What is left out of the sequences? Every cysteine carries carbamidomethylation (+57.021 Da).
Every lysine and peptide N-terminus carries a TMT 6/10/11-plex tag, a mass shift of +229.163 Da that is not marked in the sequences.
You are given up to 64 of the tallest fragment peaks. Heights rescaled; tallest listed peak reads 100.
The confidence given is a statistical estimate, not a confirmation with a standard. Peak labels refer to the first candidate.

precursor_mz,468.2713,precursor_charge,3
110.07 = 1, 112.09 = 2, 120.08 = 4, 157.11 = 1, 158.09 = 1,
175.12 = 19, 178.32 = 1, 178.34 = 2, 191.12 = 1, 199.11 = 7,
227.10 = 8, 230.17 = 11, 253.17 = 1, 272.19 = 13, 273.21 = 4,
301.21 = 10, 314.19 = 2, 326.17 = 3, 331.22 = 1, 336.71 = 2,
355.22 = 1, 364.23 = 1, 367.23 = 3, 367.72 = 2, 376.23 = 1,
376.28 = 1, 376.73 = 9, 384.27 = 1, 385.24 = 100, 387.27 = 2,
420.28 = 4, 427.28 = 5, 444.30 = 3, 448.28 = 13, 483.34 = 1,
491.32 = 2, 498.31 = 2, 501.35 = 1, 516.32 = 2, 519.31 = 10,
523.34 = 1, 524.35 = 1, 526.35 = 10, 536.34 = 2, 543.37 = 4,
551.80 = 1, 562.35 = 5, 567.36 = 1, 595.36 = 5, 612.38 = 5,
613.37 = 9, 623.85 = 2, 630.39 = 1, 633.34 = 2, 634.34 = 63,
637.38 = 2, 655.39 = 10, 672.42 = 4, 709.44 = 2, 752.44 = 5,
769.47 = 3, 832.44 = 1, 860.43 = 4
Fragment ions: y1 +R = 175.12, y2 +R = 331.22, y3 +L = 444.30, y4 +V = 543.37, y4 2+ = 272.19, y5 +E = 672.42, y5 2+ = 336.71, y6 +P = 769.47, y6 2+ = 385.24, y9 2+ +FAD = 551.80, b1 +A = 301.21, b2 +F = 448.28, b3 +A = 519.31, b4 +D = 634.34, b6 +PE = 860.43, y1-H2O = 157.11, y1-NH3 = 158.09, y2-NH3 = 314.19, y3-NH3 = 427.28, y4-NH3 = 526.35, y5-NH3 = 655.39, y6-NH3 = 752.44, y6-H2O 2+ = 376.23, y6-NH3 2+ = 376.73, a1 = 273.21, a2 = 420.28, a3 = 491.32, a6 = 832.44, int(PE-CO) = 199.11, int(PE) = 227.10, int(PEV) = 326.17, int(EVLR) = 498.31, int(PEVLR) = 595.36, imm(R-NH3) = 112.09, imm(F) = 120.08, cleaved tag = 230.17
Hits:
- AFADPEVLRR (confidence 99%)
Formula: C60[13C]4H104N17[15N]O17 | Precursor mass error: -0.8 ppm | Precursor neutral mass: 1401.792 Da | Stretches of unproven order: none

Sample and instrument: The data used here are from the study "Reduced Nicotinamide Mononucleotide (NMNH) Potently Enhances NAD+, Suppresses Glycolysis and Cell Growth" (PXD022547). Biological source: Homo sapiens. Conditions of this sample: material: cultured cells. The sample was digested using trypsin. Acquisition: HCD on Orbitrap Fusion Lumos.